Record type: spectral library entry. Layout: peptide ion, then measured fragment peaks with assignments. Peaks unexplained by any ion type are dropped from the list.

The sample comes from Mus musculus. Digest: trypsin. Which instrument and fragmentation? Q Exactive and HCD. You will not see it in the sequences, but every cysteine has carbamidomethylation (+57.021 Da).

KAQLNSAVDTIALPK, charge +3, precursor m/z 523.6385
856.519 = 155 y8
757.446 = 426 y7
713.392 = 382 b7
696.372 = 157 b7-NH3
695.389 = 93 b7-H2O
642.357 = 199 b6
541.375 = 102 y5
441.285 = 93 b4
428.287 = 252 y4
401.203 = 300 int. DTIA
357.249 = 129 y3
328.198 = 103 b3
244.165 = 999 y2
226.155 = 213 y2-H2O
217.082 = 130 int. DT
215.138 = 195 int. TI
215.102 = 89 int. VD
197.129 = 157 int. TI-H2O
187.144 = 297 int. TI-CO
171.112 = 88 int. AV
147.113 = 248 y1
143.117 = 135 int. AV-CO
130.086 = 177 y1-NH3
Estimated confidence: high, 99%

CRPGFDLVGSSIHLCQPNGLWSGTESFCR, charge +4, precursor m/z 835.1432
1289.637 = 75 b12
1129.476 = 568 y9
1111.470 = 126 y9-H2O
1105.039 = 216 b20 2+
1048.995 = 330 b19 2+ M+1
1048.498 = 217 b19 2+
943.396 = 999 y8
925.393 = 129 y8-H2O
914.435 = 259 b16 2+
856.365 = 619 y7
850.415 = 108 b15 2+
846.393 = 130 b7
799.345 = 141 y6
733.313 = 180 b6
713.850 = 117 b13 2+
698.296 = 178 y5
569.253 = 284 y4
482.220 = 80 y3
335.149 = 68 y2
317.139 = 96 b2
269.125 = 138 int. PNG
212.103 = 98 int. PN
175.118 = 65 y1
159.092 = 798 W immonium
Estimated confidence: high, 99%

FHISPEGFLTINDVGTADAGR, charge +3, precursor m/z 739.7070
1302.666 = 89 y13
1189.593 = 131 y12
1129.572 = 157 b10
1111.573 = 284 b10-H2O
1028.523 = 190 b9
975.451 = 700 y10
958.430 = 141 y10-NH3
915.440 = 555 b8
861.410 = 307 y9
768.371 = 142 b7
746.381 = 427 y8
711.351 = 86 b6
647.312 = 999 y7
629.303 = 87 y7-H2O
590.293 = 185 y6
556.287 = 125 b10-H2O 2+
489.242 = 96 y5
485.251 = 163 b4
444.212 = 119 int. TIND
418.203 = 152 y4
343.163 = 129 int. IND
303.177 = 349 y3
285.134 = 328 b2
215.140 = 138 int. LT
187.145 = 318 int. LT-CO
175.119 = 157 y1
Estimated confidence: high, 99%

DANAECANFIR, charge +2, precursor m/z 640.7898
1094.501 = 111 y9
1077.481 = 113 y9-NH3
980.464 = 443 y8
909.427 = 732 y7
892.413 = 77 y7-NH3
891.420 = 87 y7-H2O
780.381 = 999 y6
620.355 = 287 y5
549.318 = 190 y4
435.274 = 136 y3
372.153 = 167 b4
301.115 = 293 b3
288.203 = 106 y2
283.105 = 80 b3-H2O
187.071 = 274 b2
186.088 = 136 int. AN
175.119 = 196 y1
159.077 = 381 a2
Estimated confidence: high, 99%